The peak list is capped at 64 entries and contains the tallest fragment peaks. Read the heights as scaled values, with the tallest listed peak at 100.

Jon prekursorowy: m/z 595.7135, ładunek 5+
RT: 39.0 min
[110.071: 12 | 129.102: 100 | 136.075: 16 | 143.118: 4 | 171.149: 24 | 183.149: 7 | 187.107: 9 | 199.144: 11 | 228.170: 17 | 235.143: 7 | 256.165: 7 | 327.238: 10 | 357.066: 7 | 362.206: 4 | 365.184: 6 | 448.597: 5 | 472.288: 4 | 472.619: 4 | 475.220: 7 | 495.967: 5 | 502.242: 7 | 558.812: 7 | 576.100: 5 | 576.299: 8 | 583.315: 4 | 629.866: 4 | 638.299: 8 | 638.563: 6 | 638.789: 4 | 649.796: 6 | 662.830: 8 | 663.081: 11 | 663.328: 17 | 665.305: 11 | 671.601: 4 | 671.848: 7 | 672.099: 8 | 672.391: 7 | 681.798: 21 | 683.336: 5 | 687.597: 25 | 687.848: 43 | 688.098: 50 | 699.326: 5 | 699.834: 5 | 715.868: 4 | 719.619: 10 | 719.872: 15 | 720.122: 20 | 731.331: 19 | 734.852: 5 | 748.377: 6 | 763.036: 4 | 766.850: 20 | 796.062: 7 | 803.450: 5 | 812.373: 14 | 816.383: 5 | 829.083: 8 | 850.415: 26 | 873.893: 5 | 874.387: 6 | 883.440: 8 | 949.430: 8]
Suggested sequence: VKVVYVARNAKDVAVSYYHFYHM(+15.99)AK
Confidence: 99%
Formula: C139H208N36O35S | Calculated monoisotopic mass: 2973.5324 Da | Error: -0.4 ppm | Intensity explained: 49% | Neutral mass: 2973.531 Da | Residues the ladder does not order: V1-K2, A7-K11, S16-Y18, M23-K25
Peak assignments:
110.07	immonium H
129.10	y(1)-H2O
136.08	immonium Y
228.17	b(2)
327.24	b(3)
362.21	int VVY
365.18	y(3)
448.60	b(12)^3
475.22	y(7)^2
502.24	y(4)
649.80	y(10)-CH4SO^2
665.31	y(5)
672.39	b(12)^2
681.80	y(10)^2
731.33	y(11)^2
734.85	y(12)-CH4SO^2
748.38	y(6)-CH4SO
763.04	y(19)^3
766.85	y(12)^2
796.06	y(20)^3
812.37	y(6)
816.38	y(13)^2
850.42	y(21)^3
873.89	y(14)^2
874.39	y(14)^2+i
883.44	y(22)^3
949.43	y(7)

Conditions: The sample material stems from Homo sapiens. Enzymatic digestion was performed using trypsin. MS2 fragmentation method: HCD.